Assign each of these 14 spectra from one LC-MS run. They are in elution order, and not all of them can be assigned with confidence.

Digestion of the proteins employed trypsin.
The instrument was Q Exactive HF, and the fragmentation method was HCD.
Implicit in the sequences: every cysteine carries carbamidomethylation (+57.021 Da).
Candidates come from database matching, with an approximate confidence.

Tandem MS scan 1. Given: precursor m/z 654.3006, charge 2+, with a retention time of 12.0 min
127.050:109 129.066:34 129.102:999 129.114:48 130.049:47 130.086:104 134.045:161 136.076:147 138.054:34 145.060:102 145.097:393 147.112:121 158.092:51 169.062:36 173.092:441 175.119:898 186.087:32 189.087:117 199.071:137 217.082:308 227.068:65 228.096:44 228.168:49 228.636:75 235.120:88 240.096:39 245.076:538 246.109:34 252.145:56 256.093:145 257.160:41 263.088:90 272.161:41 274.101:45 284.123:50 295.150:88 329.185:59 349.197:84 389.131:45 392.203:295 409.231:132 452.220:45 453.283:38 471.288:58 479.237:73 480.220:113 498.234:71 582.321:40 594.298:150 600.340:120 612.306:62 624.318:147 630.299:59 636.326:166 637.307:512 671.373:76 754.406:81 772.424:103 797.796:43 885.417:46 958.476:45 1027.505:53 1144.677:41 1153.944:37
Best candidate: TAVKAEATEGSED
Estimated probability: 0.98
Alternatives: none close
Peak labels: 134.05 [y1 +D], 263.09 [y2 +E], 173.09 [b2 +TA], 272.16 [b3 +V], 471.29 [b5 +KA], 600.34 [b6 +E], 671.37 [b7 +A], 772.42 [b8 +T], 958.48 [b10 +EG], 245.08 [y2-H2O], 389.13 [y4-H2O], 453.28 [b5-H2O], 582.32 [b6-H2O], 754.41 [b8-H2O], 1027.51 [b11-H2O], 145.10 [a2], 256.09 [internal EGS-H2O], 274.10 [internal EGS], 329.19 [internal KAE]

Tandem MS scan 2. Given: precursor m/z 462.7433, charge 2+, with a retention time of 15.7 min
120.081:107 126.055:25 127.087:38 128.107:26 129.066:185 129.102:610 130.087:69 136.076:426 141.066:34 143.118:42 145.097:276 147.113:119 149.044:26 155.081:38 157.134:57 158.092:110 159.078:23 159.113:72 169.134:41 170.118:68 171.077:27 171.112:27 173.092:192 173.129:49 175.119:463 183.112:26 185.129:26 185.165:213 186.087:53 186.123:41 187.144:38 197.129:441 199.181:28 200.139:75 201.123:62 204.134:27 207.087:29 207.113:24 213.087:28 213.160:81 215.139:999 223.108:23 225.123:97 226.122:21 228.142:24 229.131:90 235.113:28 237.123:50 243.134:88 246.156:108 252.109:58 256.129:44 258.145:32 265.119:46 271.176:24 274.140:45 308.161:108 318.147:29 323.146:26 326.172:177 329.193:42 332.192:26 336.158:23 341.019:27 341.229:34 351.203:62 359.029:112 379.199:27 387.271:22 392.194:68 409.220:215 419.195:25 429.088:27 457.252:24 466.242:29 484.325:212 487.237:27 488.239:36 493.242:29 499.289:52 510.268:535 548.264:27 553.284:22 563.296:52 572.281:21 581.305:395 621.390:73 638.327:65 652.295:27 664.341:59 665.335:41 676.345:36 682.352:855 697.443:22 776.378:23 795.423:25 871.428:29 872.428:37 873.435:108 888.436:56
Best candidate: EITATYAR
Estimated probability: 0.99
Alternatives: none close
Peak labels: 175.12 [y1 +R], 246.16 [y2 +A], 409.22 [y3 +Y], 510.27 [y4 +T], 581.31 [y5 +A], 682.35 [y6 +T], 243.13 [b2 +EI], 158.09 [y1-NH3], 229.13 [y2-NH3], 392.19 [y3-NH3], 493.24 [y4-NH3], 563.30 [y5-H2O], 664.34 [y6-H2O], 225.12 [b2-H2O], 326.17 [b3-H2O], 215.14 [a2], 145.10 [internal TA-CO], 155.08 [internal TA-H2O], 173.09 [internal TA], 237.12 [internal TY-CO], 256.13 [internal TAT-H2O], 265.12 [internal TY], 274.14 [internal TAT], 318.15 [internal ATY-H2O], 336.16 [internal ATY], 136.08 [imm. Y]

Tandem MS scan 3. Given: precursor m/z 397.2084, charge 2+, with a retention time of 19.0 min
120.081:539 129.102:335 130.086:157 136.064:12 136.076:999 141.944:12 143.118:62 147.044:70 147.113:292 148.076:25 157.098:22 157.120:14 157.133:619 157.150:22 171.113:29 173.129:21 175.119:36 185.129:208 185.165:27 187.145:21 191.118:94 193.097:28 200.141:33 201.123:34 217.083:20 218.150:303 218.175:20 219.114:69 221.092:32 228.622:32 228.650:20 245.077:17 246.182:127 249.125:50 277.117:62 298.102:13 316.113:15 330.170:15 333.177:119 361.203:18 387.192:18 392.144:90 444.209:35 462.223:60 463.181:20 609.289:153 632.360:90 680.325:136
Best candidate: LAFEDAK
Estimated probability: 0.98
Alternatives: none close
Peak labels: 147.11 [y1 +K], 218.15 [y2 +A], 333.18 [y3 +D], 462.22 [y4 +E], 609.29 [y5 +F], 680.33 [y6 +A], 185.13 [b2 +LA], 129.10 [y1-H2O], 130.09 [y1-NH3], 200.14 [y2-H2O], 201.12 [y2-NH3], 444.21 [y4-H2O], 157.13 [a2], 191.12 [internal AF-CO], 217.08 [internal ED-CO], 219.11 [internal AF], 245.08 [internal ED], 249.13 [internal FE-CO], 277.12 [internal FE], 298.10 [internal EDA-H2O], 316.11 [internal EDA], 392.14 [internal FED], 463.18 [internal AFED], 120.08 [imm. F]

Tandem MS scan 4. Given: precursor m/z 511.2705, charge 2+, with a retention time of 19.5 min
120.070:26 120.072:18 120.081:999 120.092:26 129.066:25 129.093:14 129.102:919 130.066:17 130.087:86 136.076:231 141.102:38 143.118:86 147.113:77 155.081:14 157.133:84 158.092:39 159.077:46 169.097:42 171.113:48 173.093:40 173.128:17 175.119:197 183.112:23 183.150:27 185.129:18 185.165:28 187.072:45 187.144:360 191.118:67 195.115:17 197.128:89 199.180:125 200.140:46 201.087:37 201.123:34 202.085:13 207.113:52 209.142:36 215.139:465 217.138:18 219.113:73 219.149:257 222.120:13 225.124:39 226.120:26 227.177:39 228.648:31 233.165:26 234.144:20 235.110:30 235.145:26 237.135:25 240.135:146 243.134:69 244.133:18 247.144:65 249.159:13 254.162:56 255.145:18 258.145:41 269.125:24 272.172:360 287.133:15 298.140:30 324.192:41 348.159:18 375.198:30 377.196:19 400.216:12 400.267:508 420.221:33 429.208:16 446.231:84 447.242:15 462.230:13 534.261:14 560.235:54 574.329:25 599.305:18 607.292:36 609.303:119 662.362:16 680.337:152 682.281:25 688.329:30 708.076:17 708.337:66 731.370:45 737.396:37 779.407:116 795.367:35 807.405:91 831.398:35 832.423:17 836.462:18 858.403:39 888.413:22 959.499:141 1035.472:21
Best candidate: EIVAYAAER
Estimated probability: 0.90
Alternatives: none close
Peak labels: 175.12 [y1 +R], 375.20 [y3 +AE], 446.23 [y4 +A], 609.30 [y5 +Y], 680.34 [y6 +A], 779.41 [y7 +V], 243.13 [b2 +EI], 158.09 [y1-NH3], 287.13 [y2-NH3], 429.21 [y4-NH3], 225.12 [b2-H2O], 324.19 [b3-H2O], 215.14 [a2], 136.08 [imm. Y]

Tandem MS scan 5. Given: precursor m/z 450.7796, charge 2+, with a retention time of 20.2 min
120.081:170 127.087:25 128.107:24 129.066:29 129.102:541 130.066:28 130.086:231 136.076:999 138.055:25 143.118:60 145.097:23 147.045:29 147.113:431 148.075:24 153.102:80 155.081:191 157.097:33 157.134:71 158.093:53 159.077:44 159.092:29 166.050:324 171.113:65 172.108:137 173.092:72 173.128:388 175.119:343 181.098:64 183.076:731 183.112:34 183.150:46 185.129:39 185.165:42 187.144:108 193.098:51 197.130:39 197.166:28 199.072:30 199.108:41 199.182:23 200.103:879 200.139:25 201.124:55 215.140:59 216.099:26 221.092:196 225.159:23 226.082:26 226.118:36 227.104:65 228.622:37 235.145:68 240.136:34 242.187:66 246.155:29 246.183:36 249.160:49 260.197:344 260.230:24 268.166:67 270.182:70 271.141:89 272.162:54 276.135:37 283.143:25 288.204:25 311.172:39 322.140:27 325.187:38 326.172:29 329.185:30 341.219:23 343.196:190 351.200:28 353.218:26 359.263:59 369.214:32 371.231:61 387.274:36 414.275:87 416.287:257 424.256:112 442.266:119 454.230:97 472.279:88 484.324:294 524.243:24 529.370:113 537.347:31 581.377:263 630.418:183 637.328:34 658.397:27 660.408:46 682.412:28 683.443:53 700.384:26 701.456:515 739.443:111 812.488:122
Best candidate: AQATIGVIK
Estimated probability: 0.99
Alternatives: none close
Peak labels: 147.11 [y1 +K], 260.20 [y2 +I], 359.26 [y3 +V], 416.29 [y4 +G], 529.37 [y5 +I], 630.42 [y6 +T], 701.46 [y7 +A], 200.10 [b2 +AQ], 271.14 [b3 +A], 129.10 [y1-H2O], 130.09 [y1-NH3], 242.19 [y2-H2O], 683.44 [y7-H2O], 812.49 [y8-NH3], 183.08 [b2-NH3], 172.11 [a2], 442.27 [p-NH3 2+], 270.18 [internal IGV], 272.16 [internal TIG], 343.20 [internal ATIG], 371.23 [internal TIGV]

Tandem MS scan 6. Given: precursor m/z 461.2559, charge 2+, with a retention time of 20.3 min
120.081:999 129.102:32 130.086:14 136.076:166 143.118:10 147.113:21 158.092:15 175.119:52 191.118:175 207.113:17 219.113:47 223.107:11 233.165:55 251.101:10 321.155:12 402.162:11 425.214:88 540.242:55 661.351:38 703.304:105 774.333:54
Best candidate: FLSEQGIK
Estimated probability: 0.50
Alternatives: none close
Peak labels: 147.11 [y1 +K], 661.35 [y6], 129.10 [y1-H2O], 130.09 [y1-NH3], 233.17 [a2], 402.16 [internal SEQG], 120.08 [imm. F]

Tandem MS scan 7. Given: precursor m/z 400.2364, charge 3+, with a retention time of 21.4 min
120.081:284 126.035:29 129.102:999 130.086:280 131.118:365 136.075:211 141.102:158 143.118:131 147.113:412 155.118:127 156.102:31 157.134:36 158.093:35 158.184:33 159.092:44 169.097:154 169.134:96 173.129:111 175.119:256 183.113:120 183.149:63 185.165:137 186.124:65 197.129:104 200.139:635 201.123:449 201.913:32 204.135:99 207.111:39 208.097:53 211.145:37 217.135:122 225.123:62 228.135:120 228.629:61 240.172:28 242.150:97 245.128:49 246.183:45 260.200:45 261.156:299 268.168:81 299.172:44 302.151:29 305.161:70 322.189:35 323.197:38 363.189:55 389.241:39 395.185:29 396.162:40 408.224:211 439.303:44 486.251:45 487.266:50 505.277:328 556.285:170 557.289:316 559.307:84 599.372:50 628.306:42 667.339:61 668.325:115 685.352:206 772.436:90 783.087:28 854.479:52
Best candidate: NIAKPAVPFGGK
Estimated probability: 0.98
Alternatives: none close
Peak labels: 147.11 [y1 +K], 204.14 [y2 +G], 261.16 [y3 +G], 408.22 [y4 +F], 505.28 [y5 +P], 772.44 [y8 +PAV], 228.14 [b2 +NI], 299.17 [b3 +A], 129.10 [y1-H2O], 130.09 [y1-NH3], 186.12 [y2-H2O], 200.14 [a2], 268.17 [internal PAV], 302.15 [internal PFG], 120.08 [imm. F]

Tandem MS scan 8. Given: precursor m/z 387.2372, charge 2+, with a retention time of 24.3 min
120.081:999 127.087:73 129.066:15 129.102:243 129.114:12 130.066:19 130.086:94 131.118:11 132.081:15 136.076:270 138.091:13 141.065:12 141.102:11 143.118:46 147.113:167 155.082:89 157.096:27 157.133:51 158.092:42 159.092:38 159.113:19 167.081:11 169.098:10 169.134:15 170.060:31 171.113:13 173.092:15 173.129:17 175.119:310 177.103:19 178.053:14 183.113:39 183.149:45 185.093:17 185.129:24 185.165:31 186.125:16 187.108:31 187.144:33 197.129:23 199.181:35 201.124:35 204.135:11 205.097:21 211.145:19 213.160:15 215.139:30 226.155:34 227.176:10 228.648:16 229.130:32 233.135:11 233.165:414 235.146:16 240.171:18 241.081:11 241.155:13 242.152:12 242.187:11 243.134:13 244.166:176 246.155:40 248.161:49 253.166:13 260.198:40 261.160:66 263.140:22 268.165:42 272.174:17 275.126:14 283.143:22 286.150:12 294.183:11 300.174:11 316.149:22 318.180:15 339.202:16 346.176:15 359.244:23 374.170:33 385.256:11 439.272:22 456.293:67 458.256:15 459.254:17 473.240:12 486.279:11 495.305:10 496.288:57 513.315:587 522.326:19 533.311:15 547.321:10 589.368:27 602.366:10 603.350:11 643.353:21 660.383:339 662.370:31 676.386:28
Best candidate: IFGLPAR
Estimated probability: 0.40
Alternatives: none close
Peak labels: 175.12 [y1 +R], 246.16 [y2 +A], 456.29 [y4 +LP], 228.65 [y4 2+], 513.32 [y5 +G], 660.38 [y6 +F], 261.16 [b2 +IF], 318.18 [b3 +G], 158.09 [y1-NH3], 229.13 [y2-NH3], 496.29 [y5-NH3], 643.35 [y6-NH3], 300.17 [b3-H2O], 233.17 [a2], 141.10 [internal PA-CO], 143.12 [internal GL-CO], 169.10 [internal PA], 171.11 [internal GL], 177.10 [internal FG-CO], 183.15 [internal LP-CO], 205.10 [internal FG], 211.15 [internal LP], 268.17 [internal GLP], 339.20 [internal GLPA], 120.08 [imm. F], 129.11 [imm. R]

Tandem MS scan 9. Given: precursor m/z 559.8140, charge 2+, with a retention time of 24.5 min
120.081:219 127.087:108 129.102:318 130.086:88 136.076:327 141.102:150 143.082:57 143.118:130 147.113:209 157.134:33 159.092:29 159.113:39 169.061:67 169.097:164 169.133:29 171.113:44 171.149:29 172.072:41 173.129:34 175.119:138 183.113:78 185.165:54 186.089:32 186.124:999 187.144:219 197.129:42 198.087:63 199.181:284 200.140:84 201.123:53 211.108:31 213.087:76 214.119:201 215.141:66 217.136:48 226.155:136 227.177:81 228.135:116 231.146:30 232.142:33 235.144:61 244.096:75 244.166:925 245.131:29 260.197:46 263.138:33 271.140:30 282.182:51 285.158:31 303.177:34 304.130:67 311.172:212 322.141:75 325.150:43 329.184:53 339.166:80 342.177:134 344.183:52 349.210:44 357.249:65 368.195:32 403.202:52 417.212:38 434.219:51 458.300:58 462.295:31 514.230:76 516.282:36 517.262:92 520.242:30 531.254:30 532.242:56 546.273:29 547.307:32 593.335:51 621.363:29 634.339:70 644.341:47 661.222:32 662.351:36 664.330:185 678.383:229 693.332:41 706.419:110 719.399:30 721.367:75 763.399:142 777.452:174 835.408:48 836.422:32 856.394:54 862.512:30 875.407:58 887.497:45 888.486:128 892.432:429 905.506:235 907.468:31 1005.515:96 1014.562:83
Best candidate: NVQVGYTLPK
Estimated probability: 0.99
Alternatives: none close
Peak labels: 147.11 [y1 +K], 244.17 [y2 +P], 357.25 [y3 +L], 458.30 [y4 +T], 621.36 [y5 +Y], 678.38 [y6 +G], 777.45 [y7 +V], 905.51 [y8 +Q], 214.12 [b2 +NV], 342.18 [b3 +Q], 129.10 [y1-H2O], 130.09 [y1-NH3], 226.16 [y2-H2O], 887.50 [y8-H2O], 888.49 [y8-NH3], 325.15 [b3-NH3], 186.12 [a2], 285.16 [internal QVG], 304.13 [internal GYT-H2O], 322.14 [internal GYT], 136.08 [imm. Y]

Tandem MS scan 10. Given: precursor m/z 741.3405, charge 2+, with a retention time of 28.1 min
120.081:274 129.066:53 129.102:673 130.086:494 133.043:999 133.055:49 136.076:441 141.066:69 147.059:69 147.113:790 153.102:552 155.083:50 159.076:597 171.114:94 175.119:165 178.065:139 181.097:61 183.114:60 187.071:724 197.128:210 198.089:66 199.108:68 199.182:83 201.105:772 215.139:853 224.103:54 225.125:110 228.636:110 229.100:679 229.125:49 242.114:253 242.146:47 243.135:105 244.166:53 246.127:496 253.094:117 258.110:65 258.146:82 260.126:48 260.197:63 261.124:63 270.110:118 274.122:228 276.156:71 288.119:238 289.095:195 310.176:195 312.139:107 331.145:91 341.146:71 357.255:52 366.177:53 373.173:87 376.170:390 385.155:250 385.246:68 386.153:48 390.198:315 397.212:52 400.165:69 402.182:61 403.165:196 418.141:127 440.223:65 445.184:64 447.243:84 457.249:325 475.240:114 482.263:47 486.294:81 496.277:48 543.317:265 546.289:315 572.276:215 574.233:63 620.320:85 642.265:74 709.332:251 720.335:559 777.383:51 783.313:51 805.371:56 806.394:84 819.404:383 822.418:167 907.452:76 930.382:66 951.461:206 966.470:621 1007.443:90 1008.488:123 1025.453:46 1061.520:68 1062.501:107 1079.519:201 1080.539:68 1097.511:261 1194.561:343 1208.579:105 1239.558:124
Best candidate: CLEATTWYPANR
Estimated probability: 0.90
Alternatives: none close
Peak labels: 175.12 [y1 +R], 457.25 [y4 +PAN], 620.32 [y5 +Y], 806.39 [y6 +W], 907.45 [y7 +T], 1008.49 [y8 +T], 1079.52 [y9 +A], 1208.58 [y10 +E], 274.12 [b2 +CL], 403.17 [b3 +E], 1025.45 [b8], 440.22 [y4-NH3], 1061.52 [y9-H2O], 1062.50 [y9-NH3], 385.16 [b3-H2O], 1007.44 [b8-H2O], 133.04 [a1], 246.13 [a2], 136.08 [imm. Y]

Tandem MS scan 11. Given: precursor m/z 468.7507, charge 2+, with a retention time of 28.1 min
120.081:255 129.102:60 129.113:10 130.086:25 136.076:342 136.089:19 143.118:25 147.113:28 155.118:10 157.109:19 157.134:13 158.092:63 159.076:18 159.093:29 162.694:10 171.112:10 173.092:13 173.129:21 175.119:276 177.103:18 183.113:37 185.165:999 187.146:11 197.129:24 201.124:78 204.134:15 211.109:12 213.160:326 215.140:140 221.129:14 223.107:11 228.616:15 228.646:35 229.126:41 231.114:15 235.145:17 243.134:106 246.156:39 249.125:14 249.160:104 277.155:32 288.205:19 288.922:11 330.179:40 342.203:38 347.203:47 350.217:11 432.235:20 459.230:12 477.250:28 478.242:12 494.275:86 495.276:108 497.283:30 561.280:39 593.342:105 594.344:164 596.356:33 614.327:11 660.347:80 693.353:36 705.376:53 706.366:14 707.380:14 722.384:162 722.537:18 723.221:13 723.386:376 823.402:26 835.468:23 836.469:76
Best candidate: LYVEAWR
Estimated probability: 0.70
Alternatives: none close
Peak labels: 175.12 [y1 +R], 432.24 [y3 +AW], 561.28 [y4 +E], 660.35 [y5 +V], 823.40 [y6 +Y], 277.16 [b2 +LY], 157.11 [y1-H2O], 158.09 [y1-NH3], 249.16 [a2], 129.11 [imm. R], 136.08 [imm. Y], 159.09 [imm. W]
Likely co-fragmented peptide: VLEVFTAR, 2+, precursor 467.77. Ions: 213.16 [b2], 246.16 [y2], 342.20 [b3], 347.20 [y3], 494.28 [y4], 593.34 [y5], 722.38 [y6], 835.47 [y7]

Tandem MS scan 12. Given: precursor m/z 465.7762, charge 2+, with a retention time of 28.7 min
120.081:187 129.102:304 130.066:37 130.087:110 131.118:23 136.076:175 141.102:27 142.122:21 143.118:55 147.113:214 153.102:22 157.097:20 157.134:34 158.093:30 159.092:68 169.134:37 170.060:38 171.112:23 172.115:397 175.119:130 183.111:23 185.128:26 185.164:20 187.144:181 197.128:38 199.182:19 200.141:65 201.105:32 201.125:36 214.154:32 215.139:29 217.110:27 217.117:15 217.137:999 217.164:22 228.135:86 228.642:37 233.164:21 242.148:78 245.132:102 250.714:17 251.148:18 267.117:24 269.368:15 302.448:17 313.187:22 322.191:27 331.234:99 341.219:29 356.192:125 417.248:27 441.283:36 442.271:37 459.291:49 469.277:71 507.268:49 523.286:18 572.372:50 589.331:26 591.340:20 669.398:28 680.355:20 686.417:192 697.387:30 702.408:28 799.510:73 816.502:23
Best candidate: MLNLQLAK
Estimated probability: 0.95
Alternatives: none close
Peak labels: 147.11 [y1 +K], 331.23 [y3 +LA], 459.29 [y4 +Q], 572.37 [y5 +L], 686.42 [y6 +N], 799.51 [y7 +L], 245.13 [b2 +ML], 129.10 [y1-H2O], 130.09 [y1-NH3], 200.14 [y2-H2O], 201.13 [y2-NH3], 441.28 [y4-H2O], 442.27 [y4-NH3], 669.40 [y6-NH3], 217.14 [a2], 313.19 [internal QLA], 341.22 [internal LNL], 356.19 [internal NLQ], 469.28 [internal LNLQ]

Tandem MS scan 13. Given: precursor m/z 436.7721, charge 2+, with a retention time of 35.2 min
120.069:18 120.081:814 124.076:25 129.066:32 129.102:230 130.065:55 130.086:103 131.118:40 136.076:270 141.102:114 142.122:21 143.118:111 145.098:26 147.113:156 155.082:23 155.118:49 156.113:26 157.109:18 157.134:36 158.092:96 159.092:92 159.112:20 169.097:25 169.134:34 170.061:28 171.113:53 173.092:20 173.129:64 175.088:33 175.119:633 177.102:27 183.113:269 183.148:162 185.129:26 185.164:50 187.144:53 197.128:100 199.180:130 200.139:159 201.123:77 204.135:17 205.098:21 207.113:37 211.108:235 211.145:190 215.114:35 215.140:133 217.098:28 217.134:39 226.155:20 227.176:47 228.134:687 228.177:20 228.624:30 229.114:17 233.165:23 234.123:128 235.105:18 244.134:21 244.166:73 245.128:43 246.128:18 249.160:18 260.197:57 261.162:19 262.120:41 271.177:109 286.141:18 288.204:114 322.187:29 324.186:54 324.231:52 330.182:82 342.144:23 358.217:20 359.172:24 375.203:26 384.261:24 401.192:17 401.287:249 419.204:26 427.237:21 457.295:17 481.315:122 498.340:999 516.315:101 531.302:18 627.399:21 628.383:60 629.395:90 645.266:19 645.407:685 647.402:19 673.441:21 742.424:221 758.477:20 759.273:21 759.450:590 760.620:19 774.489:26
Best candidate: INFPLIR
Estimated probability: 0.90
Alternatives: INFPILR (0.05)
Peak labels (first sequence): 175.12 [y1 +R], 288.20 [y2 +I], 401.29 [y3 +L], 498.34 [y4 +P], 645.41 [y5 +F], 759.45 [y6 +N], 228.13 [b2 +IN], 375.20 [b3 +F], 157.11 [y1-H2O], 158.09 [y1-NH3], 271.18 [y2-NH3], 384.26 [y3-NH3], 481.32 [y4-NH3], 628.38 [y5-NH3], 742.42 [y6-NH3], 211.11 [b2-NH3], 200.14 [a2], 183.15 [internal PL-CO], 199.18 [internal LI-CO], 211.15 [internal PL], 217.13 [internal FP-CO], 227.18 [internal LI], 234.12 [internal NF-CO], 245.13 [internal FP], 262.12 [internal NF], 359.17 [internal NFP], 120.08 [imm. F]

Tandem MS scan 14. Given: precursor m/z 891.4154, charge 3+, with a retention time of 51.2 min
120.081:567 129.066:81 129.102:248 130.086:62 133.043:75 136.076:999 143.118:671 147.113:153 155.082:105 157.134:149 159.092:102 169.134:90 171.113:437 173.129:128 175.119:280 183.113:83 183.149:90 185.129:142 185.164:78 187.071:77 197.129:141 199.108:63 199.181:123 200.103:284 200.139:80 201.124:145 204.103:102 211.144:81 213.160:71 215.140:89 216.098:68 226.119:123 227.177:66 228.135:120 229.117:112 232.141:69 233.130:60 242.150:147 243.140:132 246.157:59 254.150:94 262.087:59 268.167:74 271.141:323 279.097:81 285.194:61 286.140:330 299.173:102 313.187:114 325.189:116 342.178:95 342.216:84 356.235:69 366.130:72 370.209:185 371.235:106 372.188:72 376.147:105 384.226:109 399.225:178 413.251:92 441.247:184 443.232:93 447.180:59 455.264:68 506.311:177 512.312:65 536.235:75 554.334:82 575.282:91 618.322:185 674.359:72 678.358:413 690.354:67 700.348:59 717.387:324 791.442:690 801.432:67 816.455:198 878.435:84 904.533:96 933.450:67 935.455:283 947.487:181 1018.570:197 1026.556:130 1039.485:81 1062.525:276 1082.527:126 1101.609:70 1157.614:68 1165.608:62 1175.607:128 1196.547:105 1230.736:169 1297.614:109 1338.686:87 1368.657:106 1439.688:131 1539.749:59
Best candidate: GIYDSPYDAFTNYM(ox)NILGDFIAR
Estimated probability: 0.90
Alternatives: none close
Peak labels: 175.12 [y1 +R], 246.16 [y2 +A], 506.31 [y4 +FI], 678.36 [y6 +GD], 791.44 [y7 +L], 904.53 [y8 +I], 1018.57 [y9 +N], 1165.61 [y10 +M(ox)], 171.11 [b2 +GI], 536.24 [b5 +YDS], 342.22 [y3-NH3], 1101.61 [y10-CH4SO], 143.12 [a2], 286.14 [internal LGD], 366.13 [internal YDS], 399.23 [internal ILGD], 120.08 [imm. F], 136.08 [imm. Y]